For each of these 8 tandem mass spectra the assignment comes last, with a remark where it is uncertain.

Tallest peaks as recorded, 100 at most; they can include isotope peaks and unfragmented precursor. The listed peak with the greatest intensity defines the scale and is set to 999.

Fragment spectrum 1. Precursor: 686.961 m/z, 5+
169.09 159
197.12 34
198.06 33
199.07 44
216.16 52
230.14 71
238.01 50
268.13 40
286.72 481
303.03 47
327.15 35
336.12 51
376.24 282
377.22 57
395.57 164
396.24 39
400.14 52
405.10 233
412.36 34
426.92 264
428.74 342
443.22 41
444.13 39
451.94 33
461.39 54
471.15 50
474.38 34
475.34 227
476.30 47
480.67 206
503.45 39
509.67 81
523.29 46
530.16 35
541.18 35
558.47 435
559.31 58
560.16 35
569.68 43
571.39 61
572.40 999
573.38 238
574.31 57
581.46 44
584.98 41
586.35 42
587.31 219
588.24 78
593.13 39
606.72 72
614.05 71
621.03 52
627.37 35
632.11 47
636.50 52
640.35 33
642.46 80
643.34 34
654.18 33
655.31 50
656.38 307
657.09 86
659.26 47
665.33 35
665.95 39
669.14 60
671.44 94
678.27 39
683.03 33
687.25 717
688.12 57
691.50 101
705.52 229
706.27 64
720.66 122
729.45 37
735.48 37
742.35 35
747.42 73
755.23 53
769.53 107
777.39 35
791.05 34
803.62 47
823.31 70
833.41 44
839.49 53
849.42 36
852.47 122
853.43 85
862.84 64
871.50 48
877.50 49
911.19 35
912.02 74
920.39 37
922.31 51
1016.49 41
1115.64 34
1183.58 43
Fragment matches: y1 376.24; y2 475.34; y3 572.40; y3++ 286.72; y4 671.44; y6 839.49; b1 587.31; b4 852.47; b4++ 426.92; b9++ 705.52; b10++ 769.53; y12-H3PO4++ 747.42; b7-H3PO4 1115.64; b7-H3PO4++ 558.47; b10-H3PO4++ 720.66; b13-H3PO4++ 871.50; y1 isotope 377.22; y2 isotope 476.30; y3 isotope 573.38; b1 isotope 588.24; b4 isotope 853.43
Matches:
- (tmt)-K(tmt)PPAPPS(ph)PVQSQSPSTNWS(ph)PAVPVK(tmt) (prob. 70%)
- (tmt)-K(tmt)PPAPPS(ph)PVQSQSPS(ph)TNWSPAVPVK(tmt) (prob. 10%)
- (tmt)-K(tmt)PPAPPS(ph)PVQSQSPST(ph)NWSPAVPVK(tmt) (prob. 5%)
- (tmt)-K(tmt)PPAPPS(ph)PVQSQS(ph)PSTNWSPAVPVK(tmt) (prob. 5%)
The site of the modification is ambiguous.

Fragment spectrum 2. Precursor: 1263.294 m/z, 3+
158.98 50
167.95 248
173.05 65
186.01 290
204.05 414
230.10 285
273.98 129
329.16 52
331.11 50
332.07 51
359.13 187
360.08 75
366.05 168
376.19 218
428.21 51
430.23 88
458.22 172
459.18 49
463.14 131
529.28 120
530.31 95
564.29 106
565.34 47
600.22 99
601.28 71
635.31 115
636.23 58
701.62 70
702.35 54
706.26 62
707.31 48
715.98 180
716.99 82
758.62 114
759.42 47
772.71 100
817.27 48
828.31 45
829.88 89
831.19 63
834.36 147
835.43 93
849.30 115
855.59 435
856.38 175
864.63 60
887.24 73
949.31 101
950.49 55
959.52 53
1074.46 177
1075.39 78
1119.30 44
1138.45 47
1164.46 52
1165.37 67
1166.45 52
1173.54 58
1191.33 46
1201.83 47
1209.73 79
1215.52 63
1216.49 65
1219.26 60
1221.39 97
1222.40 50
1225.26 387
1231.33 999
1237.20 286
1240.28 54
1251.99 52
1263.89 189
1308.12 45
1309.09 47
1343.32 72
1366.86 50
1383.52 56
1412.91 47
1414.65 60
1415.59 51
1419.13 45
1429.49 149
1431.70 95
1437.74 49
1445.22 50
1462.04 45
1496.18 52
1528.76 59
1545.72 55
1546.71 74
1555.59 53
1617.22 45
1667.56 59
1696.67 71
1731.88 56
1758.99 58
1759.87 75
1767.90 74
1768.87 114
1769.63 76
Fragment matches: y1 376.19; y2 463.14; y3 564.29; y4 635.31; y5 706.26; y6 834.36; y7 949.31; y9 1164.46; y22++ 1308.12; b1 359.13; b2 458.22; b3 529.28; b4 600.22; b7 959.52; b9 1173.54; b11++ 715.98; b12++ 772.71; y27-H3PO4++ 1545.72; b14-H3PO4++ 855.59; a1 331.11; a2 430.23; b8 or y18++ 1074.46; b2 isotope 459.18; y3 isotope 565.34; y4 isotope 636.23; y6 isotope 835.43; y7 isotope 950.49
Matches:
- (tmt)-EVAATEEDVTRLPS(ph)PTSPFSSLSQDQAATSK(tmt) (prob. 45%)
- (tmt)-EVAATEEDVTRLPSPTS(ph)PFSSLSQDQAATSK(tmt) (prob. 25%)
- (tmt)-EVAATEEDVTRLPSPTSPFSS(ph)LSQDQAATSK(tmt) (prob. 10%)
- (tmt)-EVAATEEDVTRLPSPTSPFS(ph)SLSQDQAATSK(tmt) (prob. 10%)
The site of the modification is ambiguous.

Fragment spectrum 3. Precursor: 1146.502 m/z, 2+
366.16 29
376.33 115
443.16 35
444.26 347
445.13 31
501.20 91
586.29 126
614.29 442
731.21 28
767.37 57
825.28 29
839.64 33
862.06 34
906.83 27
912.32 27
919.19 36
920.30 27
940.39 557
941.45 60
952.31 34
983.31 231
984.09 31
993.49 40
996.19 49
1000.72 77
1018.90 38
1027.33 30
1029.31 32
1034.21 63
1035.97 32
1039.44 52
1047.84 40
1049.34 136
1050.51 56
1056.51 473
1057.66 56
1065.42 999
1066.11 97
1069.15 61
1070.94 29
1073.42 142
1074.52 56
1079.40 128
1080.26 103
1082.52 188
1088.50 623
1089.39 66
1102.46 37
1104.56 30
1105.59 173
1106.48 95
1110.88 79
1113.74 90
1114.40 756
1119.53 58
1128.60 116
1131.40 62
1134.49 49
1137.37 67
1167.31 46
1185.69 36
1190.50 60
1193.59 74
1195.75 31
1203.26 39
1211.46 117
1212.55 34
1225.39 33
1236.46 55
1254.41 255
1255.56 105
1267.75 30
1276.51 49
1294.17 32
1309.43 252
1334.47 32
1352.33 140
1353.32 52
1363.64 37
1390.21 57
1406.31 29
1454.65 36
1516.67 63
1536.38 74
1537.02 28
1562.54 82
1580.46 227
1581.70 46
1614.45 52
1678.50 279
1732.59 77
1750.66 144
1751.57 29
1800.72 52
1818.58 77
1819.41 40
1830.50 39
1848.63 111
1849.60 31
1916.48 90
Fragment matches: y1 376.33; y4 767.37; y6 983.31; y9 1352.33; y12 1678.50; y14 1848.63; b2 444.26; b3 501.20; b4 614.29; b6 825.28; b7 940.39; b8 1027.33; b10 1309.43; y8-H3PO4 1167.31; y9-H3PO4 1254.41; y9-H2O 1334.47; y12-H3PO4 1580.46; y14-H3PO4 1750.66; b10-H3PO4 1211.46; b15-H3PO4 1818.58; a4 586.29; a7 912.32; precursor-H2O++ 1137.37; b2 isotope 445.13; b7 isotope 941.45; b10-H3PO4 isotope 1212.55; y9-H3PO4 isotope 1255.56; y9 isotope 1353.32; y14-H3PO4 isotope 1751.57; b15-H3PO4 isotope 1819.41; y14 isotope 1849.60
Matches:
- (tmt)-VDGIPNDSS(ph)DSEM(ox)EDK(tmt) (prob. 70%)
- (tmt)-VDGIPNDS(ph)SDSEM(ox)EDK(tmt) (prob. 25%)
The site of the modification is ambiguous.

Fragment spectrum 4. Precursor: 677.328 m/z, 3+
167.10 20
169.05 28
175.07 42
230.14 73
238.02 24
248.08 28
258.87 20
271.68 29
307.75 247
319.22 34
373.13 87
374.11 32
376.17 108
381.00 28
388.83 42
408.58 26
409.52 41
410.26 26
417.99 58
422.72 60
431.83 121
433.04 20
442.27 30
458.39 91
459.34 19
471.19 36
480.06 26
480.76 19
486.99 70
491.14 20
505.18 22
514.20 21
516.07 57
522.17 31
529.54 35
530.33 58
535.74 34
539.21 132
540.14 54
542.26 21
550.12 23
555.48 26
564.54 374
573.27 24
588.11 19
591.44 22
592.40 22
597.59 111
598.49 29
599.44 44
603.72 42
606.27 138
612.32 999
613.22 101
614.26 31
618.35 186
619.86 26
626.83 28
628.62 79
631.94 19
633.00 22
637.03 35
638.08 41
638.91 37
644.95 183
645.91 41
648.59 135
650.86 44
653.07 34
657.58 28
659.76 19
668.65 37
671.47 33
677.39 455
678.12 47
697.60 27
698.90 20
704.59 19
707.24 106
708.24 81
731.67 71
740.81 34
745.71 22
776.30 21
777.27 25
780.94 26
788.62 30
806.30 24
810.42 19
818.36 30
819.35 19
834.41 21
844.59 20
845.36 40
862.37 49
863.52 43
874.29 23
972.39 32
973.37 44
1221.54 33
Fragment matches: y1 175.07; y3 373.13; y8 972.39; b3++ 307.75; b5 862.37; b5++ 431.83; y4-H3PO4 442.27; y5-H3PO4 539.21; y7-H3PO4 707.24; b8-H3PO4++ 564.54; b10-H3PO4++ 648.59; precursor-H3PO4+++ 644.95
Matches:
- (tmt)-RIDFTPVS(ph)PAPS(ph)PTR (prob. 95%)
Order not fixed by the main ion series: R1-D3, F4-T5, P6-V7, S8-S12, P13-T14

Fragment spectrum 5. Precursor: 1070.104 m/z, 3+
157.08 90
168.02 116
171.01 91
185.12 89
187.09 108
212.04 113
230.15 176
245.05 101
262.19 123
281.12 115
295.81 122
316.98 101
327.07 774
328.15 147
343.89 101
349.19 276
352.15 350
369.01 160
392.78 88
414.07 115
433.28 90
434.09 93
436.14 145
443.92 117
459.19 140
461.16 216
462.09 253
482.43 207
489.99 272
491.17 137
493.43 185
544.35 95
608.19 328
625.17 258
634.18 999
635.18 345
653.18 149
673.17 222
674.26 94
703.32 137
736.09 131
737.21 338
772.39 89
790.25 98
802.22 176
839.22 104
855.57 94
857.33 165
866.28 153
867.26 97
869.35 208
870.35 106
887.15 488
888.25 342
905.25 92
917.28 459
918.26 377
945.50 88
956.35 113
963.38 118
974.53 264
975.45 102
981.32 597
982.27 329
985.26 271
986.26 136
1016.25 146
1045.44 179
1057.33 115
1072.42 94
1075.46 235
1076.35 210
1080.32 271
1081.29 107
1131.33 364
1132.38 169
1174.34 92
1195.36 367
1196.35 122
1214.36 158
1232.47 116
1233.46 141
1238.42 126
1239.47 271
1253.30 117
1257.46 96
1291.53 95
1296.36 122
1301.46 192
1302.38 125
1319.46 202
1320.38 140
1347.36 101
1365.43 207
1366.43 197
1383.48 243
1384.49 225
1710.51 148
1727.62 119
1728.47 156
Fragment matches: y2 262.19; y3 349.19; y4 436.14; y6 634.18; y8 888.25; y9 985.26; y10 1072.42; y24++ 1301.46; b3 461.16; b4 608.19; b5 737.21; b6 866.28; b7 981.32; b8 1080.32; b9 1195.36; b10 1296.36; b11 1383.48; y2-NH3 245.05; y7-H3PO4 703.32; y7-H3PO4++ 352.15; y8-H3PO4 790.25; y11-H3PO4 1075.46; y12-H3PO4 1238.42; y12-NH3 1319.46; y17-H3PO4 1727.62; b11-H2O or y25-H2O++ 1365.43; y6 isotope 635.18; b6 isotope 867.26; b7 isotope 982.27; y9 isotope 986.26; b8 isotope 1081.29; b9 isotope 1196.35; y12-NH3 isotope 1320.38; b11 isotope 1384.49
Matches:
- (tmt)-SGSM(ox)EEDVDTSPGGDYYTSPSS(ph)PTSSSR (prob. 90%)
- (tmt)-SGSM(ox)EEDVDTSPGGDYYTSPS(ph)SPTSSSR (prob. 5%)
The site of the modification is ambiguous.
Order not fixed by the main ion series: S1-S3, P12-T18, S21-S22, P23-T24, S27-R28

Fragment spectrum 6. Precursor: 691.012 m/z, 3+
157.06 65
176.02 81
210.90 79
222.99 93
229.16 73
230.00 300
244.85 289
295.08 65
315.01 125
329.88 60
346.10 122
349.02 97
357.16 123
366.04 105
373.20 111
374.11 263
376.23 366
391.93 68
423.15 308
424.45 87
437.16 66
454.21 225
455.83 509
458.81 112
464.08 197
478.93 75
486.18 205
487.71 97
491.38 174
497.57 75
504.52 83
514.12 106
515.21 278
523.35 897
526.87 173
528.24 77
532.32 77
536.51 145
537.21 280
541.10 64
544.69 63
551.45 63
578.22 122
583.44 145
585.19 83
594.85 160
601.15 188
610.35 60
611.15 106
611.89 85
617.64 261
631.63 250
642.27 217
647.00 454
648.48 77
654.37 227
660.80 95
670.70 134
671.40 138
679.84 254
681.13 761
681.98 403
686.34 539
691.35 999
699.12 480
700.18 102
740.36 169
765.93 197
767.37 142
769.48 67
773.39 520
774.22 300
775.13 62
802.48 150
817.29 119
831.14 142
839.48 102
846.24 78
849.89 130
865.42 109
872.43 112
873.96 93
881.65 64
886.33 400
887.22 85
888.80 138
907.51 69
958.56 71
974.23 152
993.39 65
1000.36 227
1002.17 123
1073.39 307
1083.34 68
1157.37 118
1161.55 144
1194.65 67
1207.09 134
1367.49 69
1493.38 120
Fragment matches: y1 376.23; y2 523.35; y3 686.34; y4 773.39; y5 886.33; y12++ 849.89; b2 374.11; b4 532.32; b5 699.12; b8++ 537.21; b5-H2O 681.13; b7-H3PO4++ 423.15; b8-H3PO4++ 487.71; b9-H3PO4++ 544.69; b11-H2O 1367.49; b12-H2O++ 765.93; b13-H2O++ 839.48; a2 346.10; b5-H3PO4 or b10-H3PO4++ 601.15; b5-H2O isotope 681.98; b5 isotope 700.18; y4 isotope 774.22; y5 isotope 887.22
Matches:
- (tmt)-SGSAS(ph)PM(ox)ELLSYFK(tmt) (prob. 75%)
- (tmt)-SGS(ph)ASPM(ox)ELLSYFK(tmt) (prob. 15%)
- (tmt)-S(ph)GSASPM(ox)ELLSYFK(tmt) (prob. 5%)
The site of the modification is ambiguous.

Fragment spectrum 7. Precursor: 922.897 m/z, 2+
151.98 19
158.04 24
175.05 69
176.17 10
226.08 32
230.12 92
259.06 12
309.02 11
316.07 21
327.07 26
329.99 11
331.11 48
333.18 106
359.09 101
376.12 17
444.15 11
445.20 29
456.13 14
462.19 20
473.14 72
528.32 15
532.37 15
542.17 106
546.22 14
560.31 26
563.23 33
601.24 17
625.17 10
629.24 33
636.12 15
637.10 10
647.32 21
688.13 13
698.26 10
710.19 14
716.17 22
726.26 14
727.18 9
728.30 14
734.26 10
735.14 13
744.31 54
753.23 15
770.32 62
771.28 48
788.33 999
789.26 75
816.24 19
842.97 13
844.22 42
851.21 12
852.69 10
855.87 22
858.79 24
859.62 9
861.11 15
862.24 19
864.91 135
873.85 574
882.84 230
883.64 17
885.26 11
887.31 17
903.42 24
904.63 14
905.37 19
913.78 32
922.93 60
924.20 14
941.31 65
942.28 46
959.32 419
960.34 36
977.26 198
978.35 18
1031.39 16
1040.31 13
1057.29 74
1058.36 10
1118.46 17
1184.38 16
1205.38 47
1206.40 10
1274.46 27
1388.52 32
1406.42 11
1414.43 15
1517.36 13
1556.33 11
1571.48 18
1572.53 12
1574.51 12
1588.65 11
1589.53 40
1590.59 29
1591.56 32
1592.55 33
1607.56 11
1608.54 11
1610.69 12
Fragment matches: y1 175.05; y3 333.18; y4 462.19; y5 563.23; y7 788.33; y8 903.42; b1 359.09; b2 473.14; b3 560.31; b6 942.28; b7 1057.29; y1-NH3 158.04; y3-NH3 316.07; y7-H2O 770.32; y12-H3PO4 1274.46; y13-H3PO4 1388.52; b3-H2O 542.17; b4-H3PO4 629.24; b5-H3PO4 716.17; b6-H3PO4 844.22; b7-H3PO4 959.32; a1 331.11; precursor-H3PO4++ 873.85; precursor-H2O++ 913.78; y7 isotope 789.26; b7-H3PO4 isotope 960.34; b7 isotope 1058.36
Matches:
- (tmt)-ENSS(ph)SQDPQTEGTR (prob. 40%)
- (tmt)-ENS(ph)SSQDPQTEGTR (prob. 30%)
- (tmt)-ENSSS(ph)QDPQTEGTR (prob. 30%)
The site of the modification is ambiguous.

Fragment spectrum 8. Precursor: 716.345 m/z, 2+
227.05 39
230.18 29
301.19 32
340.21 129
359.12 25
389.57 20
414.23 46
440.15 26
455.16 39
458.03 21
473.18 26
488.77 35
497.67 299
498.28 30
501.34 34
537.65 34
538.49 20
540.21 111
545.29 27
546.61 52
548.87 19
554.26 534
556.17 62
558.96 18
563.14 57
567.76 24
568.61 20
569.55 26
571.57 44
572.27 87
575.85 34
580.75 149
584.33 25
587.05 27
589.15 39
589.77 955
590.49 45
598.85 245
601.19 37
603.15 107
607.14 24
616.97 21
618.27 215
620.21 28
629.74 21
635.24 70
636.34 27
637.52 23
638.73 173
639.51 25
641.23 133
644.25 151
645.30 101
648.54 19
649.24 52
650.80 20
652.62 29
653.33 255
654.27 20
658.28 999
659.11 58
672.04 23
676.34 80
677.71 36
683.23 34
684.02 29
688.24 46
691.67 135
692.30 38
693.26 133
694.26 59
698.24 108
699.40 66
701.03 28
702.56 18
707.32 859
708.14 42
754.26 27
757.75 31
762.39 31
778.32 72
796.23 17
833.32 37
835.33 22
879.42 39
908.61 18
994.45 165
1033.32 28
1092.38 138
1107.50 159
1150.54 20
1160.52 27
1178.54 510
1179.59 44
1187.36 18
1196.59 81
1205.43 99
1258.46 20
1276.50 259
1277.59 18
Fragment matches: y2 227.05; y3 340.21; y4 455.16; y5 556.17; y6 693.26; b1 301.19; b2 414.23; b3 501.34; b4 572.27; b8 1092.38; b9 1205.43; b9++ 603.15; b10 1276.50; b10++ 638.73; y7-H3PO4 762.39; y8-H3PO4 833.32; y10-H3PO4 1033.32; b5-H3PO4 641.23; b6-H3PO4 778.32; b7-H3PO4 879.42; b8-H3PO4 994.45; b8-H3PO4++ 497.67; b9-H3PO4 1107.50; b10-H3PO4 1178.54; b10-H2O 1258.46; b10-H3PO4++ 589.77; a3 473.18; b4-H2O or b9-H3PO4++ 554.26; precursor-H2O++ 707.32; y6 isotope 694.26; b10-H3PO4 isotope 1179.59; b10 isotope 1277.59
Matches:
- (tmt)-ALSAS(ph)HTDLAH (prob. 85%)
- (tmt)-ALSASHT(ph)DLAH (prob. 10%)
The site of the modification is ambiguous.
Order not fixed by the main ion series: none

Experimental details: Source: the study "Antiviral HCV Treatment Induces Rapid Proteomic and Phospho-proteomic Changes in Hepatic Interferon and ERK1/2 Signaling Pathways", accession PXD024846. The sample was obtained from Homo sapiens. The study asks how the liver proteome and phosphoproteome change when chronic hepatitis C is treated with direct-acting antivirals. Paired liver biopsies from 8 patients, taken before and immediately after treatment, were TMT-labelled and analysed for global proteins and phosphopeptides. Spectra from Orbitrap Fusion. The fragment scans are low resolution (about ±0.5 m/z).